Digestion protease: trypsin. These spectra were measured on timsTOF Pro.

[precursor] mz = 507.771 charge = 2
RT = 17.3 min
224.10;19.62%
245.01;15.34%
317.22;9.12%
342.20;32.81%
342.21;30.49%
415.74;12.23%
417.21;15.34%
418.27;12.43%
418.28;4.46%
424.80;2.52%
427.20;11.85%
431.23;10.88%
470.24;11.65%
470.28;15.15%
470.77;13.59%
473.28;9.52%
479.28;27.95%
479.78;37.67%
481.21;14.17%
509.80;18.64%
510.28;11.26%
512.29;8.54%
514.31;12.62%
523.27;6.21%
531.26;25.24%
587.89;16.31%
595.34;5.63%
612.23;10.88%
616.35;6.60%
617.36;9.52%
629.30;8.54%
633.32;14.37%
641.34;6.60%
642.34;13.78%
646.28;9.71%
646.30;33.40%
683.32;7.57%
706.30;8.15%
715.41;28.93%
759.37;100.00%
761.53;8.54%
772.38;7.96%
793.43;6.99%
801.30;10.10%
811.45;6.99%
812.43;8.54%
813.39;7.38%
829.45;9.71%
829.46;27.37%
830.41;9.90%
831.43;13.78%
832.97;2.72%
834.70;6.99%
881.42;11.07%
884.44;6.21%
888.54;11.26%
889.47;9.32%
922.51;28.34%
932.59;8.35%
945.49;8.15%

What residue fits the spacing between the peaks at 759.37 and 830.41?
The residue matching the gap of 71.04 is alanine (A), residue mass 71.04.

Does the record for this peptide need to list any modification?
Nope.

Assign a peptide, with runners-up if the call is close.
1. ALAIDNQNR	very high, 99%

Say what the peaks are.
531.26: y(4) | 759.37: y(6) | 830.41: y(7) | 813.39: y(7)-NH3

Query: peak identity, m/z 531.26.
The ion y(4) gives the peak at m/z 531.26; it corresponds to the last 4 residues (NQNR), charge 1+.

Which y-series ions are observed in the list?
y4, y6 and y7.

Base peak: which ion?
The identity of the m/z 759.37 peak is y(6): the last 6 residues (IDNQNR), charge 1+.

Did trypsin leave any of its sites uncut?
No, none.